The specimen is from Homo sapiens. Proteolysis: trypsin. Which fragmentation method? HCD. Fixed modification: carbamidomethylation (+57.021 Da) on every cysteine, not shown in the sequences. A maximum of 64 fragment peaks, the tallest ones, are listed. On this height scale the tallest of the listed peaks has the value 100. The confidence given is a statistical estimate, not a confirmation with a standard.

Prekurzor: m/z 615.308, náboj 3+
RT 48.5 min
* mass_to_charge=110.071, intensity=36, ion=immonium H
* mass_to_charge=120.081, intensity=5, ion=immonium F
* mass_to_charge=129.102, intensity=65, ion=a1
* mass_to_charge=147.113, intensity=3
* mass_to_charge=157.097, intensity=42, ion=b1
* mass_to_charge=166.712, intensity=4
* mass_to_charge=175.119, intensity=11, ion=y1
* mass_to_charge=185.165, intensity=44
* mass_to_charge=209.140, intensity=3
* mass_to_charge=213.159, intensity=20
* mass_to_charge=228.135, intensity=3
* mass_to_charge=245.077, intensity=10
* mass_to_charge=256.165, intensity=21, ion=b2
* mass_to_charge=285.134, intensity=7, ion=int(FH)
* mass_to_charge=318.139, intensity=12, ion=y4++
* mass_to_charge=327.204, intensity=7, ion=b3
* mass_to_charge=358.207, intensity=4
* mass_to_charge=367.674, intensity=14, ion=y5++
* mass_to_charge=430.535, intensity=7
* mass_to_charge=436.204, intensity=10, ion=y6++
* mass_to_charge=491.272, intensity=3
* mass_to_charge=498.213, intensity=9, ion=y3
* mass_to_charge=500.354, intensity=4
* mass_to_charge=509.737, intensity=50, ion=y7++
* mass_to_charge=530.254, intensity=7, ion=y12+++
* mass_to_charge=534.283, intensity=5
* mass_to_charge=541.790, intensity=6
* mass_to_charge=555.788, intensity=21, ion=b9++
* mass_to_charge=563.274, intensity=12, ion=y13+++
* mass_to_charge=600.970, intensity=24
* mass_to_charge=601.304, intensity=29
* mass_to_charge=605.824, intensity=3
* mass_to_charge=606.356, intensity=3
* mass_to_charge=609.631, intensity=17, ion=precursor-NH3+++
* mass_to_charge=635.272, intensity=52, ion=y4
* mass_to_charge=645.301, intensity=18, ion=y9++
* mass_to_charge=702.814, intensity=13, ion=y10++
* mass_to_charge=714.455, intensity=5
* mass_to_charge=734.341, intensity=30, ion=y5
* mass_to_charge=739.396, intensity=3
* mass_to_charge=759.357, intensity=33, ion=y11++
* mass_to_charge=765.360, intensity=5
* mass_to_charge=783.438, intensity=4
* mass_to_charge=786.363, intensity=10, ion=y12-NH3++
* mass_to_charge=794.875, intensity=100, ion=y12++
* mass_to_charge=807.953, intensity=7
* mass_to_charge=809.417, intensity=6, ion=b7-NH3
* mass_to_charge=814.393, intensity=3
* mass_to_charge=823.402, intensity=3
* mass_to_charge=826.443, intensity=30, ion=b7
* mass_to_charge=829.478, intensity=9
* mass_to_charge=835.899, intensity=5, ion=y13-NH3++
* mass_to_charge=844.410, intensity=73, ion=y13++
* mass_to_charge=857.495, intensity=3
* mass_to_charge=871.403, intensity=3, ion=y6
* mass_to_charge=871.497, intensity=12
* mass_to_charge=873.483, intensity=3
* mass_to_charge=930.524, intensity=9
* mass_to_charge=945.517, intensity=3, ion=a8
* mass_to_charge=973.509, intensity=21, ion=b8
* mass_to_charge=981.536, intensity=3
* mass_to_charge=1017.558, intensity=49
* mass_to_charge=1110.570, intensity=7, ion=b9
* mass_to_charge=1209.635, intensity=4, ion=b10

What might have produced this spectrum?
{"(carb)-IVALDRDFHVHCYR": "very strong"}